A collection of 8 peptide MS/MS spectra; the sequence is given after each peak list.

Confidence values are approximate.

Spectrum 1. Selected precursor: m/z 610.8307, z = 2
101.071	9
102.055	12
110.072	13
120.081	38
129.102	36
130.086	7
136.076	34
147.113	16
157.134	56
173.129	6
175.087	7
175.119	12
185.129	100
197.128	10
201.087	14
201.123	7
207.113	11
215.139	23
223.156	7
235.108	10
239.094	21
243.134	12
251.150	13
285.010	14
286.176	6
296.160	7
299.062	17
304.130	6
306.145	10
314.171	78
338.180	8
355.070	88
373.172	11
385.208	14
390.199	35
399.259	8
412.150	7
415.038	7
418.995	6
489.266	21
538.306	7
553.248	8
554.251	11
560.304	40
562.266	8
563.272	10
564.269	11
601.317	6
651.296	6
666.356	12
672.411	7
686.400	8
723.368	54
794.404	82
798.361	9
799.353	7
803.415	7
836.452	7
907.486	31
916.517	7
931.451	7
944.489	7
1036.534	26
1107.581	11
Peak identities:
102.055 → immonium E
129.102 → y1-H2O+
130.086 → y1-NH3+
136.076 → immonium Y
147.113 → y1+
157.134 → a2+
185.129 → b2+
201.087 → internal AE
207.113 → internal AY-CO
215.139 → internal EI-CO
235.108 → internal AY
243.134 → internal EI
286.176 → a3+
296.160 → b3-H2O+
306.145 → internal AYA
314.171 → b3+
373.172 → y3-NH3+
385.208 → internal AEIA
390.199 → y3+
489.266 → y4+
560.304 → y5+
723.368 → y6+
794.404 → y7+
907.486 → y8+
1036.534 → y9+
Ranked matches:
1. LAEIAYAVNEK (0.99)
Formula: C55H89N13O18
Share of listed intensity explained: 62%

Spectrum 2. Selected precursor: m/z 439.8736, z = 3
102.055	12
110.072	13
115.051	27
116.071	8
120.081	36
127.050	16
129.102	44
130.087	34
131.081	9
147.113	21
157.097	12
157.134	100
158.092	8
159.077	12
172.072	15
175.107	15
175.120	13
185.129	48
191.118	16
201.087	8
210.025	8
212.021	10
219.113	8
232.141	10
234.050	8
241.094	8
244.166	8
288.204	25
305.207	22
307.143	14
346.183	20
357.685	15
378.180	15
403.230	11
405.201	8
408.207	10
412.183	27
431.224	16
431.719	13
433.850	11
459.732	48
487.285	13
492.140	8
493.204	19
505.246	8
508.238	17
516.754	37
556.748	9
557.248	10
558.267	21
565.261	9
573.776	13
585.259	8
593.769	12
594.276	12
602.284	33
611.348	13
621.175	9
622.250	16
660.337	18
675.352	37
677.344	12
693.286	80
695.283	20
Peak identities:
115.051 → b2+
120.081 → immonium F
158.092 → y1-NH3+
172.072 → b3+
175.120 → y1+
232.141 → y2+
346.183 → y3+
357.685 → y6++
431.224 → y7++
459.732 → y8++
508.238 → y9-NH3++
516.754 → y9++
558.267 → y5+
565.261 → y10-NH3++
573.776 → y10++
593.769 → y11-NH3++
594.276 → y11-NH3++ isotope
602.284 → y11++
Ranked matches:
1. GGGNNGFRPDNGR (0.99)
Formula: C52H80N22O19
Share of listed intensity explained: 30%

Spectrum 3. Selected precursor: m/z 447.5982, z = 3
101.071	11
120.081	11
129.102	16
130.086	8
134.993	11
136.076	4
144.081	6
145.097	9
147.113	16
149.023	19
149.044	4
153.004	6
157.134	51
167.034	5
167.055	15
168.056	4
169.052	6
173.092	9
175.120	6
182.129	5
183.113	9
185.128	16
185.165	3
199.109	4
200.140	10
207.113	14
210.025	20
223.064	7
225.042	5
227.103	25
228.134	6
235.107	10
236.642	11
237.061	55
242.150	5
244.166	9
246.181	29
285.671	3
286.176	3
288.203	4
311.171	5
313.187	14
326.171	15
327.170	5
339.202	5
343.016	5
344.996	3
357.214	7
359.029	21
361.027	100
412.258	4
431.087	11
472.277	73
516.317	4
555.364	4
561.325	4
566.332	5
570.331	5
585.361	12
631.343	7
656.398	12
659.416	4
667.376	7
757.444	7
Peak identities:
101.071 → immonium Q
129.102 → y1-H2O+
130.086 → y1-NH3+
147.113 → y1+
157.134 → a2+
185.128 → b2+
236.642 → y4++
246.181 → y2+
286.176 → internal TAL
313.187 → b3+
326.171 → internal PEV
357.214 → y3-H2O+
412.258 → b4+
472.277 → y4+
566.332 → b6-H2O+
585.361 → y5+
656.398 → y6+
667.376 → b7-H2O+
757.444 → y7+
Ranked matches:
1. AIQVTATALPEVK (0.99)
Formula: C60H105N15O19
Share of listed intensity explained: 39%

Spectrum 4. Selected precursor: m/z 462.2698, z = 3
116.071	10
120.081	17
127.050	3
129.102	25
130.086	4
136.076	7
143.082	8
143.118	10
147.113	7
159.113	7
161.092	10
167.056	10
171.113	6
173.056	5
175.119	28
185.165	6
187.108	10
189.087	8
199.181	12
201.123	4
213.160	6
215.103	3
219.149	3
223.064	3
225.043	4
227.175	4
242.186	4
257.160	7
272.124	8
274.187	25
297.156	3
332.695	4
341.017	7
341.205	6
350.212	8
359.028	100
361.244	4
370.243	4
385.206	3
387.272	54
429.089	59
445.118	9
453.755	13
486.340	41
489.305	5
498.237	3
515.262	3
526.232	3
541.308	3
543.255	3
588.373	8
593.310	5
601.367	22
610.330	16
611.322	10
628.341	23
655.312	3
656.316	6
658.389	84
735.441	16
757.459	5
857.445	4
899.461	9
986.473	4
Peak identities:
159.113 → internal SV-CO
173.056 → internal GD
175.119 → y1+
185.165 → internal VL-CO
187.108 → internal SV
213.160 → internal VL
215.103 → internal DV
242.186 → b2+
257.160 → y2-NH3+
272.124 → internal VGD
274.187 → y2+
370.243 → y3-NH3+
385.206 → internal GDVL
387.272 → y3+
486.340 → y4+
541.308 → b6+
601.367 → y5+
610.330 → b7-H2O+
628.341 → b7+
658.389 → y6+
757.459 → y7+
899.461 → b10+
Ranked matches:
1. LKANGGSVGDVLVR (0.99)
Formula: C59H105N19O19
Share of listed intensity explained: 46%

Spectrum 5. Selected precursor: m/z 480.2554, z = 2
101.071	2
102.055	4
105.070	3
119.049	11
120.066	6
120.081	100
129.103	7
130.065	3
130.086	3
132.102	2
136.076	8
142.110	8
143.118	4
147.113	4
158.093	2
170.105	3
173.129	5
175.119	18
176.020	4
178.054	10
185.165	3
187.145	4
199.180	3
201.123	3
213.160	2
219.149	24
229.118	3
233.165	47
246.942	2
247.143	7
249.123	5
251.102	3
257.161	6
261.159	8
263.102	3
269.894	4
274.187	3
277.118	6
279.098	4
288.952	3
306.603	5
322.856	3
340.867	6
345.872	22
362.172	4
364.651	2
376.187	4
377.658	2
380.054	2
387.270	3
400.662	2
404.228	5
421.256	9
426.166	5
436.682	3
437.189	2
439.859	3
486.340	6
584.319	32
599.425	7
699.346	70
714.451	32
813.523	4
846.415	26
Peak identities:
120.081 → immonium F
136.076 → immonium Y
158.093 → y1-NH3+
175.119 → y1+
219.149 → internal FV-CO
233.165 → a2+
247.143 → internal FV
251.102 → internal DY-CO
257.161 → y2-NH3+
261.159 → b2+
263.102 → internal FD
274.187 → y2+
279.098 → internal DY
376.187 → b3+
404.228 → y3-NH3+
421.256 → y3+
426.166 → internal FDY
584.319 → y4+
699.346 → y5+
846.415 → y6+
Ranked matches:
1. LFDYFVR (0.99)
Formula: C48H66N10O11
Share of listed intensity explained: 63%

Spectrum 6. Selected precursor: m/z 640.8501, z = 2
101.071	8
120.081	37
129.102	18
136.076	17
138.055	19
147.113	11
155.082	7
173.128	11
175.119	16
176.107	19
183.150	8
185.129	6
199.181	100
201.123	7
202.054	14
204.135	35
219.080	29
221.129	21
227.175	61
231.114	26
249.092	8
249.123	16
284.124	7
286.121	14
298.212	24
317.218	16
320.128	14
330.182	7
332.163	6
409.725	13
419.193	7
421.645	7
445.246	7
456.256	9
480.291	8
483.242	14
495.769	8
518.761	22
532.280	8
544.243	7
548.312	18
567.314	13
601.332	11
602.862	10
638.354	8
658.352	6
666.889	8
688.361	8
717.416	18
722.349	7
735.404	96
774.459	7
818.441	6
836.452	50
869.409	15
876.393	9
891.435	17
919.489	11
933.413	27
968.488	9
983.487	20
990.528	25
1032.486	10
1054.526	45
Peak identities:
129.102 → y1-H2O+
136.076 → immonium Y
147.113 → y1+
185.129 → internal LA
199.181 → a2+
204.135 → y2+
219.080 → internal AM[Oxidation]
227.175 → b2+
249.092 → internal M[Oxidation]T
298.212 → b3+
317.218 → y3+
320.128 → internal AM[Oxidation]T
332.163 → internal LAM[Oxidation]
409.725 → y8-H2O++
419.193 → internal PASY
445.246 → b4+
483.242 → y9-H2O++
518.761 → y10-H2O++
532.280 → internal PASYI
567.314 → y5+
638.354 → y6+
735.404 → y7+
818.441 → y8-H2O+
836.452 → y8+
919.489 → y9-CH4SO+
983.487 → y9+
990.528 → y10-CH4SO+
1054.526 → y10+
Ranked matches:
1. LLAM[Oxidation]TPASYIGK (0.99)
Formula: C58H97N13O17S
Share of listed intensity explained: 60%

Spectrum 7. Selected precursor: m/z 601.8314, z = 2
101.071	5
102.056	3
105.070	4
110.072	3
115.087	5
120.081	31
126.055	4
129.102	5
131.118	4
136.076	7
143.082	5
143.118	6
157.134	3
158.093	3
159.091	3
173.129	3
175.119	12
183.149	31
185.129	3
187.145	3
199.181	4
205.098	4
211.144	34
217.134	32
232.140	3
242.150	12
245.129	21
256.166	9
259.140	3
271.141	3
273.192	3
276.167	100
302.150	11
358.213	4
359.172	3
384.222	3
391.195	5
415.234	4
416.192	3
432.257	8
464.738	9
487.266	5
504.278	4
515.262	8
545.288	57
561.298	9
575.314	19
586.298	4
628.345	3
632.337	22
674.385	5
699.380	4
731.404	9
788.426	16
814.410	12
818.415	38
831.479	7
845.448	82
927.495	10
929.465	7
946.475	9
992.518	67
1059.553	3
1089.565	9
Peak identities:
120.081 → immonium F
157.134 → internal AI-CO
158.093 → y1-NH3+
175.119 → y1+
183.149 → a2+
185.129 → internal AI
205.098 → internal FG
211.144 → b2+
217.134 → internal PF-CO
245.129 → internal PF
259.140 → y2-NH3+
271.141 → internal GGGV
276.167 → y2+
302.150 → internal PFG
358.213 → b3+
359.172 → internal PFGG
391.195 → y3+
415.234 → b4+
416.192 → internal PFGGG
504.278 → y4+
515.262 → internal PFGGGV
545.288 → y11++
575.314 → y5+
628.345 → b7+
674.385 → y6+
699.380 → b8+
731.404 → y7+
788.426 → y8+
845.448 → y9+
927.495 → b10+
992.518 → y10+
1089.565 → y11+
Ranked matches:
1. LPFGGGVAIDTR (0.99)
Formula: C54H87N15O16
Share of listed intensity explained: 73%

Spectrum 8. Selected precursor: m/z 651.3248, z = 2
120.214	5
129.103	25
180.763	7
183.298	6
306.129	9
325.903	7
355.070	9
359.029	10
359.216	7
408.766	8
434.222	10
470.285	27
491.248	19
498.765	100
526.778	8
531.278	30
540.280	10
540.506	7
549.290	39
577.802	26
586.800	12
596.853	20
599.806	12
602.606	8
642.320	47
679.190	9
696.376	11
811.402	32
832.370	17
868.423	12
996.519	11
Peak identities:
306.129 → y3+
434.222 → y4+
470.285 → b5+
491.248 → y5+
498.765 → b10++
540.280 → b11-H2O++
549.290 → b11++
577.802 → b12++
642.320 → precursor-H2O++
696.376 → b7+
811.402 → b8+
832.370 → y8+
868.423 → b9+
996.519 → b10+
Ranked matches:
1. RGAGKPEDGKTGE (0.99)
Formula: C52H88N18O21
Share of listed intensity explained: 66%

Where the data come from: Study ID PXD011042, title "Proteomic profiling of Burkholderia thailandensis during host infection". Species in the dataset: Homo sapiens and Burkholderia thailandensis. Click reaction with biotin-alkyne and streptavidin enrichment; short SDS-PAGE lane cut into 10 bands, in-gel trypsin digestion; nanoLC C18 coupled to Q Exactive, data-dependent top-15, label-free spectral counting. Protease for the digest: trypsin. The instrument was Q Exactive.